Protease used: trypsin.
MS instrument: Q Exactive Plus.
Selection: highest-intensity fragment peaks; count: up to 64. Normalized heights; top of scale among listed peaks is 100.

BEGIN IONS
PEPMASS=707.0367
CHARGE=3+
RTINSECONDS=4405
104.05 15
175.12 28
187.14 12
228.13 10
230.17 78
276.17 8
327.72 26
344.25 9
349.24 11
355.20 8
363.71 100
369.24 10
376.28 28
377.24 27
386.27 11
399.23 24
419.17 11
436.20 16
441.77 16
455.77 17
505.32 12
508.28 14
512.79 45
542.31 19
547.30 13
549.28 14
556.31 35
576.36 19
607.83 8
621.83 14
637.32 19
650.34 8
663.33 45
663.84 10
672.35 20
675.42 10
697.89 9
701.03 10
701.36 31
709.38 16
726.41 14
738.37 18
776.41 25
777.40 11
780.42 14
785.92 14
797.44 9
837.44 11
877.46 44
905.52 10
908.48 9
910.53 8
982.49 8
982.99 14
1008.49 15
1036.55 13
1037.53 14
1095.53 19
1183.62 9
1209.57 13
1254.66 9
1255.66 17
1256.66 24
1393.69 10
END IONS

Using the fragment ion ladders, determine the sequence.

The uncharged mass of the precursor at m/z 707.0367 (3+) is 2118.088 Da.

y ions read from the C-terminal end; the starting point is water plus a proton (19.018):
y1 175.12: +156.10 = R
y2 276.17: +101.05 = T
y3 436.20: +160.03 = C(+57.02)
y4 549.28: +113.08 = L/I
y5 663.33: +114.05 = N
y6 776.41: +113.08 = L/I
y7 877.46: +101.05 = T
y8 1008.49: +131.03 = M
y9 1095.53: +87.04 = S
y10 1209.57: +114.04 = N
y12 1393.69: +184.12 = a gap (could be A + L/I, in either order)
From the last y ion up to MH+: 725.41 = an open gap

b series read N-terminus first; origin at a proton (1.007):
b1 386.27: +385.26 = R with the terminal +229.16
b? 726.41: +340.14 = an open gap
b? 797.44: +71.03 = A
b? 910.53: +113.09 = L/I

So far the sequence reads (+229.16)-R{340.14}ALNSMTLNLC(+57.02)TR, with masses in place of the unread parts. Each L may be isoleucine.

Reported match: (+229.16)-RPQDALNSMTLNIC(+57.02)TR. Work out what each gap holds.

- PQD: calculated 340.138, observed 340.14
Its calculated mass is 2118.088 Da, and the precursor gives 2118.088.

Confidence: 99%
Annotation: M immonium 104.05, y1 175.12, internal LN 228.13, tag ion 230.17, y2 276.17, b4-NH3^2 355.20, b4^2 363.71, b1 386.27, b5^2 399.23, y3-NH3 419.17, y3 436.20, b6^2 455.77, b7^2 512.79, b8-H2O^2 547.30, y4 549.28, b8^2 556.31, b9^2 621.83, y5 663.33, b10-NH3^2 663.84, b10^2 672.35, precursor-H2O^3 701.03, precursor-NH3^3 701.36, b4-NH3 709.38, b4 726.41, y6 776.41, b12-NH3^2 777.40, b5-NH3 780.42, b12^2 785.92, b5 797.44, y7 877.46, b6 910.53, y8 1008.49, y9 1095.53, y10 1209.57, y12 1393.69
Probable co-eluting peptide: (+229.16)-FMETVAEK(+229.16) (2+), giving y1 376.28, y2 505.32, b2 508.28, y3 576.36, b3 637.32, y4 675.42, b4 738.37, b5 837.44, y6 905.52, b6 908.48, y7 1036.55